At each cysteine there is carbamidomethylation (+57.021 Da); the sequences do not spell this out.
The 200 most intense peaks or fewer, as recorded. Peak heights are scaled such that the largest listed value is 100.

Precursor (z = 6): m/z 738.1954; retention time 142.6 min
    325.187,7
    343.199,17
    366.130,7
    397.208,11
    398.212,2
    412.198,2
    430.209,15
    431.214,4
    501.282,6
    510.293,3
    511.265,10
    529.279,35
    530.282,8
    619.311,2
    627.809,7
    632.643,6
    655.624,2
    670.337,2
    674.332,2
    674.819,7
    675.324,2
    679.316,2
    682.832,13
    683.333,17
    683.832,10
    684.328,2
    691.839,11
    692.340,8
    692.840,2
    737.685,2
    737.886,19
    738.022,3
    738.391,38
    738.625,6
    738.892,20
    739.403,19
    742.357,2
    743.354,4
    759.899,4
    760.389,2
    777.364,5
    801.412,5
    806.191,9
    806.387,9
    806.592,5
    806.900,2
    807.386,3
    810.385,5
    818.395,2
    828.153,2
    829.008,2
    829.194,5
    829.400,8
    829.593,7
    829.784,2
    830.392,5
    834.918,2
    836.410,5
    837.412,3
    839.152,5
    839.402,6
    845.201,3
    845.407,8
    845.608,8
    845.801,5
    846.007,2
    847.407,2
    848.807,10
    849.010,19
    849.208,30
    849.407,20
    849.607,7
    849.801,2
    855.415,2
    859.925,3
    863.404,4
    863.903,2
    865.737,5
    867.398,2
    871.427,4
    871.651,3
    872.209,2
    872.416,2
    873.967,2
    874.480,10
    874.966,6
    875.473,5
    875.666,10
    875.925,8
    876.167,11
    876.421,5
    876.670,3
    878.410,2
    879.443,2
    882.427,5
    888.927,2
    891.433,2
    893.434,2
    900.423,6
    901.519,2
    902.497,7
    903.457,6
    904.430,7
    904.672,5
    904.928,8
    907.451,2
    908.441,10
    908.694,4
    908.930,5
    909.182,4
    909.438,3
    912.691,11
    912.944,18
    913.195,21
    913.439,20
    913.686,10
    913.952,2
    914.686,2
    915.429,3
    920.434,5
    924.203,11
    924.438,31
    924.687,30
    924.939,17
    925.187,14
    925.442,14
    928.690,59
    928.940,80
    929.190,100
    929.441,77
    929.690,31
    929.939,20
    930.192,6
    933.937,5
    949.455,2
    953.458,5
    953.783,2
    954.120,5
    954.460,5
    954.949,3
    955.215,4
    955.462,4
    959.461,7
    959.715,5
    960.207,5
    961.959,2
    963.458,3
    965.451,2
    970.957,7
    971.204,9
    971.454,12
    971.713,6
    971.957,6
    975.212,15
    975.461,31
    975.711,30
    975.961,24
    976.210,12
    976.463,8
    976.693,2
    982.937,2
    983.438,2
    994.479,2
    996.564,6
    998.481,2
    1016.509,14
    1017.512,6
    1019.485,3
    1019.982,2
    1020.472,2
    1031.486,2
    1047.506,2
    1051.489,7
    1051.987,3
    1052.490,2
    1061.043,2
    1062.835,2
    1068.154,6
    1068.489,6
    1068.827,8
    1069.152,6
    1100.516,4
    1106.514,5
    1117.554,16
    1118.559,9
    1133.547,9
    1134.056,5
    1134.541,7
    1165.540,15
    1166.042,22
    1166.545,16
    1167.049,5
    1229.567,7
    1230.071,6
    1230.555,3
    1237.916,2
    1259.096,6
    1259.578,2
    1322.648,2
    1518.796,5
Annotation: 397.208: y3, 398.212: y3 iso1, 510.293: y4, 627.809: y10 2+, 682.832: y11-H2O 2+, 683.333: y11-H2O 2+ iso1, 683.832: y11-H2O 2+ iso2, 684.328: y11-H2O 2+ iso3, 691.839: y11 2+, 692.340: y11 2+ iso1, 692.840: y11 2+ iso2, 801.412: y6, 863.404: y14 2+, 863.903: y14 2+ iso1, 1016.509: y8, 1017.512: y8 iso1, 1100.516: y9-NH3, 1117.554: y9, 1118.559: y9 iso1, 1237.916: y31 3+
Possible identities:
1) ALVDKWPDFNTVVVRPREQEM[Oxidation]GDDLDQHTNTYQIYSK (prob. 0.60)
Observed mass: 4423.129 Da

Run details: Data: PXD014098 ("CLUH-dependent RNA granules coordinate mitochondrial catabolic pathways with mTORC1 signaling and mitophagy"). The sample material stems from Mus musculus. Conditions of this sample: material: primary hepatocytes; genotype: liver-specific Cluh knockout. Protein cleavage by trypsin. Instrument: Q Exactive; fragmentation: HCD.